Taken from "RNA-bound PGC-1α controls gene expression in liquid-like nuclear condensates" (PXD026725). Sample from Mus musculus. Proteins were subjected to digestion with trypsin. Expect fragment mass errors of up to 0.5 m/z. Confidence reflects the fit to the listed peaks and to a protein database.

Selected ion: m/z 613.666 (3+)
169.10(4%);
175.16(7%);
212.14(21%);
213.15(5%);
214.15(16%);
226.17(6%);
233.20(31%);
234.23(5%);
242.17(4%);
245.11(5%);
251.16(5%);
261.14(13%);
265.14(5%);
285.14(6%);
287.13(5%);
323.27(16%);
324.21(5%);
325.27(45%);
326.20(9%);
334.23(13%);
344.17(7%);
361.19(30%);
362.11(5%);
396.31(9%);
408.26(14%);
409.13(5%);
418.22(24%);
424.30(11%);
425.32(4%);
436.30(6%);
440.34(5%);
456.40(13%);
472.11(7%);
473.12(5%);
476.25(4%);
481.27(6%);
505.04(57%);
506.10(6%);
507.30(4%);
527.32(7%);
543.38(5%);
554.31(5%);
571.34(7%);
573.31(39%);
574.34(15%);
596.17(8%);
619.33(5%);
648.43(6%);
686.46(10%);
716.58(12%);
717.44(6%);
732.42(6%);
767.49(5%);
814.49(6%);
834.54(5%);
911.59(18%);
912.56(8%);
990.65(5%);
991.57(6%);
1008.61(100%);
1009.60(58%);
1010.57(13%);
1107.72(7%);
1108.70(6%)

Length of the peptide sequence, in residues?
16 residues.

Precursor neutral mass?
The neutral mass is 1837.976 Da, from (m/z − 1.00728) × 3.

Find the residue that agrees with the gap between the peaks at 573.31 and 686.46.
The residue matching the gap of 113.15 is leucine or isoleucine (L/I), residue mass 113.08.

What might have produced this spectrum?
#1 LFM(ox)PNLVPPKIPDGER | high, 99%

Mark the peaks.
175.16 (y1), 361.19 (y3), 476.25 (y4), 573.31 (y5), 686.46 (y6), 911.59 (y8), 456.40 (y8(2+)), 1008.61 (y9), 505.04 (y9(2+)), 1107.72 (y10), 554.31 (y10(2+)), 716.58 (y13(2+)), 261.14 (b2), 408.26 (b3), 619.33 (b5), 732.42 (b6), 991.57 (y9-NH3), 233.20 (a2), 362.11 (y3 iso1), 574.34 (y5 iso1), 912.56 (y8 iso1), 1009.60 (y9 iso1), 1108.70 (y10 iso1)

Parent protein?
Troponin T, cardiac muscle (Tnnt2, P50752), residues 82 to 97.

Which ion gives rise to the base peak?
That's y9 at m/z 1008.61, in other words the last 9 residues (PPKIPDGER), charge 1+.